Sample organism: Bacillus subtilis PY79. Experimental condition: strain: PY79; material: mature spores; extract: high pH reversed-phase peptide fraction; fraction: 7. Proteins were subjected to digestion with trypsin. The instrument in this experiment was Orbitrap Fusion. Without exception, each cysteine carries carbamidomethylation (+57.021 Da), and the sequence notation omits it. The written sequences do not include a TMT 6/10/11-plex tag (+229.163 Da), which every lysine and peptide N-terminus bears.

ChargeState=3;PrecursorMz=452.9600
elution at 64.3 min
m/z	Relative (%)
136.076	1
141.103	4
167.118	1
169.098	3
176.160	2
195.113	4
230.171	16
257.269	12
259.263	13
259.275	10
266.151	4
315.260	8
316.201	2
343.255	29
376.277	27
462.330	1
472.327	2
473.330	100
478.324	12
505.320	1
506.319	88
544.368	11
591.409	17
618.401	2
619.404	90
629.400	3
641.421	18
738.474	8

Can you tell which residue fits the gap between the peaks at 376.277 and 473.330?
Gap of 97.053 observed, consistent with residue mass 97.053 for proline (P).

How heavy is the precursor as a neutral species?
Subtract 1.00728 from the m/z and multiply the result by 3: 1355.858 Da.

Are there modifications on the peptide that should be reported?
None.

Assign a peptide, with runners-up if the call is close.
LYIPPAPK
Conf.: 99%

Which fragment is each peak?
136.076: immonium Y
141.103: internal PA-CO
167.118: internal PP-CO
169.098: internal PA
195.113: internal PP
230.171: whole tag
266.151: internal PPA
315.260: a1
343.255: b1
376.277: y1
473.330: y2
478.324: a2
506.319: b2
544.368: y3
591.409: a3
619.404: b3
641.421: y4
738.474: y5

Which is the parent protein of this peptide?
Cortical fragment-lytic enzyme (sleL, P37531), residues 93 to 100 (shared; other genes: 1).